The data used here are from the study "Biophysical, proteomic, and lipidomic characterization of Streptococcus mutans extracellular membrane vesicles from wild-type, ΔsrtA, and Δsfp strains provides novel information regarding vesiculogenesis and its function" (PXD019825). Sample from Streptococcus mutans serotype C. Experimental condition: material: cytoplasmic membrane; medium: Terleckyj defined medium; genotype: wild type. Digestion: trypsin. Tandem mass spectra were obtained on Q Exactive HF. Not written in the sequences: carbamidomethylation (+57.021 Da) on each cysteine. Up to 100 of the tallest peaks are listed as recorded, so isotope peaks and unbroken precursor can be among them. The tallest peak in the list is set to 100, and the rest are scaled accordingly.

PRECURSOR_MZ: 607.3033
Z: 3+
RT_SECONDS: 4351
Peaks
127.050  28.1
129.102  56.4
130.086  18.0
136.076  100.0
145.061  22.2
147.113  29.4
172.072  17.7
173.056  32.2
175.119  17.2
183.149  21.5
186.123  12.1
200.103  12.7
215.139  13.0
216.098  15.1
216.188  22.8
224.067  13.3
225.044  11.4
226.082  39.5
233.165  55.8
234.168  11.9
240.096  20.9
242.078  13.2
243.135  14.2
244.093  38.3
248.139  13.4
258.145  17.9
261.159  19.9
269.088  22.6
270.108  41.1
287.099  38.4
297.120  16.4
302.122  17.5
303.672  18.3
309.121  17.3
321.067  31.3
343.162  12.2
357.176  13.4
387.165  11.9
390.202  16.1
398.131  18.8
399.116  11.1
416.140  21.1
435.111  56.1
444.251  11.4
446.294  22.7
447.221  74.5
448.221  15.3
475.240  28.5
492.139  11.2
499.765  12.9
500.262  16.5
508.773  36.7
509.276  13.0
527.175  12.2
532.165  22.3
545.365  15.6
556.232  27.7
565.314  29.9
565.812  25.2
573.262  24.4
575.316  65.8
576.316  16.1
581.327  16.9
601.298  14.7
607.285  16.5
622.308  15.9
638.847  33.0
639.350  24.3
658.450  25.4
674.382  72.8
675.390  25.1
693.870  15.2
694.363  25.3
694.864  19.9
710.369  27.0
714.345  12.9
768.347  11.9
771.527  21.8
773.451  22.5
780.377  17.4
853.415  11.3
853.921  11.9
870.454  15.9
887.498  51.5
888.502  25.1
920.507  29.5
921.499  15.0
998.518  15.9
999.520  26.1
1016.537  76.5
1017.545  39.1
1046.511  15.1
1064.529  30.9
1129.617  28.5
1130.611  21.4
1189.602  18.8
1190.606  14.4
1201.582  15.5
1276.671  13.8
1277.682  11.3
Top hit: N[+0.9840]GNEQFIENVVKGNEK
Estimated confidence: 0.55
Other possibilities: NGN[+0.9840]EQFIENVVKGNEK [0.35]
These differ only in where the modification sits.
Protein: Glycine--tRNA ligase beta subunit (glyS, Q8CWY5) | Position in protein: 302-317 | Species: Streptococcus mutans | Measured neutral mass: 1818.888 Da
Explained peaks under the best match: 147.113 = y1+, 390.202 = y3+, 447.221 = y4+, 575.316 = y5+, 674.382 = y6+, 773.451 = y7+, 887.498 = y8+, 444.251 = y8++, 1016.537 = y9+, 508.773 = y9++, 1129.617 = y10+, 565.314 = y10++, 638.847 = y11++, 173.056 = b2+, 287.099 = b3+, 416.140 = b4+, 129.102 = y1-H2O+, 130.086 = y1-NH3+, 258.145 = y2-H2O+, 998.518 = y9-H2O+, 999.520 = y9-NH3+, 499.765 = y9-H2O++, 500.262 = y9-NH3++, 693.870 = y12-H2O++, 694.363 = y12-NH3++, 269.088 = b3-H2O+, 398.131 = b4-H2O+, 399.116 = b4-NH3+, 527.175 = b5-NH3+, 145.061 = a2+, 601.298 = p-H2O+++, 172.072 = int GN, 186.123 = int KG, 215.139 = int IE-CO, 216.098 = int NE-CO, 226.082 = int NE-H2O, 233.165 = int FI-CO, 243.135 = int IE, 244.093 = int NE, 261.159 = int FI, 343.162 = int ENV, 357.176 = int IEN, 234.168 = int FI-CO isotope, 448.221 = y4+ isotope, 509.276 = y9++ isotope, 565.812 = y10++ isotope, 576.316 = y5+ isotope, 639.350 = y11++ isotope, 675.390 = y6+ isotope, 694.864 = y12-NH3++ isotope, 888.502 = y8+ isotope, 1017.545 = y9+ isotope, 1130.611 = y10+ isotope